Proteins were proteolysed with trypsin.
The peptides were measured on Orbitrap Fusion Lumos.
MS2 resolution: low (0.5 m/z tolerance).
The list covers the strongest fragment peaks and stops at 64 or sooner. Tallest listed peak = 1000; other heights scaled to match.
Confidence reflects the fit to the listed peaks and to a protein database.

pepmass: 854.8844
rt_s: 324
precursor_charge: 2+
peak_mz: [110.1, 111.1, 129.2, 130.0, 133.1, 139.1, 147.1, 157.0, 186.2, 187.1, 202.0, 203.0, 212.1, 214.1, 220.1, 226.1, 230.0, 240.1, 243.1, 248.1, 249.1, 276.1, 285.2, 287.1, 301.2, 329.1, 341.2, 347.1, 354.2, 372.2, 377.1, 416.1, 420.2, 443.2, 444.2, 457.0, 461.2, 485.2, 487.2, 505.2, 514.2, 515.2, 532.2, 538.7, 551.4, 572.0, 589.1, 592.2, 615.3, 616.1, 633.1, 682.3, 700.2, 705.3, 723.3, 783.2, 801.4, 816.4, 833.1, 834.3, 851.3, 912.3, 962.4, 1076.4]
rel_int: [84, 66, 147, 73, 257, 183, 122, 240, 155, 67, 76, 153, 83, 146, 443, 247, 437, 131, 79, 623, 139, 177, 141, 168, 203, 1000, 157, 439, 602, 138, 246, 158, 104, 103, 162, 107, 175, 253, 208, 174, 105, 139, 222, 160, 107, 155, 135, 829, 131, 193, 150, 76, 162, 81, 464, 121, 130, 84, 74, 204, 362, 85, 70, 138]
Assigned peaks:
b(3)-H2O	329.1
y(5)	592.2
b(2)	248.1
y(6)	723.3
a(2)	220.1
b(3)	347.1
b(2)-H2O	230.0
y(7)	851.3
y(3)	377.1
b(5)	532.2
y(7)-NH3	834.3
b(6)-NH3	616.1
y(2)	276.1
b(4)	461.2
y(4)	505.2
b(4)-NH3	444.2
y(9)^2	538.7
b(6)	633.1
b(5)-NH3	515.2
y(9)	1076.4
b(6)-H2O	615.3
y(1)	147.1
b(5)-H2O	514.2
b(4)-H2O	443.2
y(12)^2	682.3
y(8)-NH3	962.4
Candidate: C[Carbamidomethyl]SVNATPQQMSQTEK
Estimated confidence: very high
Elemental formula: C67H113N21O27S2
Error: -0.8 ppm
Explained intensity: 56%
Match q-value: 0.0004
Neutral mass: 1707.754 Da
Order not fixed by the main ion series: C1-S2, P7-Q8